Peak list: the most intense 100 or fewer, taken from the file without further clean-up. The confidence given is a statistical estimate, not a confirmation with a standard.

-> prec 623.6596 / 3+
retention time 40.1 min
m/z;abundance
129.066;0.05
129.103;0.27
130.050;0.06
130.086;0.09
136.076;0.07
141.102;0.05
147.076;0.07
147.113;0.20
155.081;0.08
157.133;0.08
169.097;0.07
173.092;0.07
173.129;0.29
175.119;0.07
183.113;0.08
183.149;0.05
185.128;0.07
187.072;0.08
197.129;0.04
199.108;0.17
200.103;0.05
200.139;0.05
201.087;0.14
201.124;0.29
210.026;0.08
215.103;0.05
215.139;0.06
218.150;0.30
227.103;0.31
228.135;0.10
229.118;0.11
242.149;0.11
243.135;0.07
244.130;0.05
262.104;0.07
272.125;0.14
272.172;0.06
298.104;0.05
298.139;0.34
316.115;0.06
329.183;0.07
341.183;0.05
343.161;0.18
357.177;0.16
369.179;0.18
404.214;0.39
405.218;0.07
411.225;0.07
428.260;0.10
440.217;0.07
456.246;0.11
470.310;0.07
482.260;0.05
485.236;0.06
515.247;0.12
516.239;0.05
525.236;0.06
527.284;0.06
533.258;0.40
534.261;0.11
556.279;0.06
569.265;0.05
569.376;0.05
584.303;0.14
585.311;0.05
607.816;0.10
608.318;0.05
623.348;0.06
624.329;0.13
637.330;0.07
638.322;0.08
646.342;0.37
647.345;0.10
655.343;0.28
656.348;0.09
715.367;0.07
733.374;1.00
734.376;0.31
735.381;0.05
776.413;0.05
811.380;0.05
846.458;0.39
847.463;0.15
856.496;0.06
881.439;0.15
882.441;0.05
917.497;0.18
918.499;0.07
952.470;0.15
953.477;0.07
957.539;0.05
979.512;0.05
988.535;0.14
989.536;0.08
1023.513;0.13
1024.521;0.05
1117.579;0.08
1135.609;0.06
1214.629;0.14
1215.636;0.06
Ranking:
  AGVDLQAPEAALSLEGEAK | near certain
Mods: none
Molecular formula: C80H133N21O30
Theoretical neutral mass: 1867.9527 Da
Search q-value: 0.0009
From protein: AHNAK nucleoprotein 2 (AHNAK2, A0A8V0ZIT5)
Protein's organism: Gallus gallus
Measured neutral mass: 1867.957 Da
Peaks accounted for:
129.066 → b_2
129.103 → y_1-H2O
130.086 → y_1-NH3
141.102 → AP-CO internal
147.113 → y_1
157.133 → AL-CO internal
169.097 → AP internal
173.092 → EA-CO internal
185.128 → AL internal
187.072 → EG internal
199.108 → PE-CO internal
200.103 → QA internal
200.139 → a_3
201.087 → EA internal
201.124 → y_2-NH3
215.103 → VD internal
215.139 → LE-CO internal
218.150 → y_2
227.103 → PE internal
228.135 → b_3
229.118 → DL internal
242.149 → LQ internal
243.135 → LE internal
272.125 → GVD internal
298.104 → EGE-H2O internal
298.139 → APE internal
316.115 → EGE internal
329.183 → y_3-H2O
343.161 → b_4
357.177 → DLQ internal
369.179 → APEA internal
404.214 → y_4
405.218 → y_4 isotope
456.246 → b_5
482.260 → PEAAL internal
515.247 → y_5-H2O
533.258 → y_5
534.261 → y_5 isotope
584.303 → b_6
585.311 → b_6 isotope
607.816 → y_12^2+
608.318 → y_12^2+ isotope
637.330 → b_7-H2O
638.322 → b_7-NH3
646.342 → y_6
647.345 → y_6 isotope
655.343 → b_7
656.348 → b_7 isotope
715.367 → y_7-H2O
733.374 → y_7
734.376 → y_7 isotope
735.381 → y_7 2nd isotope
846.458 → y_8
847.463 → y_8 isotope
881.439 → b_9
882.441 → b_9 isotope
917.497 → y_9
918.499 → y_9 isotope
952.470 → b_10
953.477 → b_10 isotope
988.535 → y_10
989.536 → y_10 isotope
1023.513 → b_11
1024.521 → b_11 isotope
1117.579 → y_11
1214.629 → y_12
1215.636 → y_12 isotope

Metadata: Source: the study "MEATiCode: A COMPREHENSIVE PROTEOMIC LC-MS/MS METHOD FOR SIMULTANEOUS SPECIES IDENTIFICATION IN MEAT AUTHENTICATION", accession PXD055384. Conditions of this sample: extract: ammonium bicarbonate protein extract, tryptic digest. Digestion: trypsin. Acquisition details: instrument Q Exactive, fragmentation HCD.